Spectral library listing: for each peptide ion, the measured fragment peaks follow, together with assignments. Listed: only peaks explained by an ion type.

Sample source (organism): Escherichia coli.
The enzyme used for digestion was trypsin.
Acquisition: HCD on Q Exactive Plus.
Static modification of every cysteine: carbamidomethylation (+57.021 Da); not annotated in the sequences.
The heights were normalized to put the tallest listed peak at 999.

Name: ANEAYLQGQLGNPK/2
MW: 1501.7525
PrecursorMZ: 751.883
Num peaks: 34
129.10 177 y_1-H2O
136.08 289 imm(Y)
147.11 58 y_1
169.06 302 b_2-NH3
186.09 798 b_2
226.15 87 y_2-H2O
242.15 155 int. LQ
244.09 153 int. NE
244.17 668 y_2
277.16 39 int. YL
297.12 156 b_3-H2O
298.10 253 b_3-NH3
315.13 755 b_3
358.21 208 y_3
364.15 48 int. EAY
369.14 560 b_4-NH3
386.17 311 b_4
415.23 305 y_4
478.19 54 int. NEAY
511.29 101 y_5-NH3
521.24 131 a_5
528.31 282 y_5
532.20 132 b_5-NH3
549.23 195 b_5
639.34 119 y_6-NH3
645.29 56 b_6-NH3
662.31 53 b_6
713.39 999 y_7
743.37 45 precursor-NH3²⁺
824.43 290 y_8-NH3
841.45 621 y_8
954.54 926 y_9
1117.60 655 y_10
1188.63 343 y_11
Confidence: 99%

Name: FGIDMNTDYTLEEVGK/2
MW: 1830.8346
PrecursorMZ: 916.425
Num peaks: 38
129.10 259 y_1-H2O
130.09 135 y_1-NH3
143.12 166 int. GI-CO
147.11 161 y_1
171.11 144 int. GI
177.10 66 a_2
186.12 186 y_2-H2O
201.12 150 int. ID-CO
204.13 809 y_2
205.10 445 b_2
219.08 142 int. DM-CO
229.12 196 int. ID
247.07 67 int. DM
286.14 183 int. GID
303.20 464 y_3
318.18 194 b_3
414.24 162 y_4-H2O
415.20 62 b_4-H2O
432.24 406 y_4
433.21 667 b_4
536.25 73 a_5
561.29 425 y_5
564.25 139 b_5
661.27 79 b_6-NH3
674.37 319 y_6
678.30 60 b_6
762.31 67 b_7-NH3
775.42 507 y_7
938.48 388 y_8
1053.51 712 y_9
1154.56 669 y_10
1250.59 139 y_11-H2O
1251.57 294 y_11-NH3
1268.60 999 y_11
1399.64 523 y_12
1496.66 79 y_13-H2O
1497.63 161 y_13-NH3
1514.67 885 y_13
Confidence: 99%

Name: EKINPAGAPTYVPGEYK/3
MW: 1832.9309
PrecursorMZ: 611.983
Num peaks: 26
129.10 316 y_1-H2O
136.08 263 imm(Y)
147.11 68 y_1
226.12 75 int. PAG
240.13 76 b_2-H2O
254.15 171 int. VPG
284.12 174 int. PGE
297.15 210 y_5²⁺
310.18 185 y_2
362.17 96 int. PTY
396.23 62 int. INPA
447.19 78 int. PGEY
485.27 71 b_4
527.27 235 y_9²⁺
575.28 60 y_5-H2O
593.29 999 y_5
692.36 262 y_6
710.38 77 b_7
763.41 109 b_8-H2O
781.42 196 b_8
855.42 178 y_7
956.47 118 y_8
961.52 56 b_10-H2O
1035.52 77 y_9-H2O
1053.52 175 y_9
1142.58 56 b_11
Confidence: 99%

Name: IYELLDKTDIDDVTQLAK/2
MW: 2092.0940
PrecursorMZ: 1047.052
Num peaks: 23
147.11 116 y_1
218.15 161 y_2
230.11 85 int. TQ
249.16 378 a_2
277.15 512 b_2
331.23 163 y_3
406.20 999 b_3
491.29 80 a_4
519.28 567 b_4
560.33 108 y_5
632.36 86 b_5
659.41 177 y_6
747.38 123 b_6
774.43 153 y_7
889.47 111 y_8
1002.54 164 y_9
1091.56 161 b_9
1117.56 119 y_10
1204.63 109 b_10
1218.63 578 y_11
1346.71 445 y_12
1461.73 483 y_13
1574.80 270 y_14
Confidence: 99%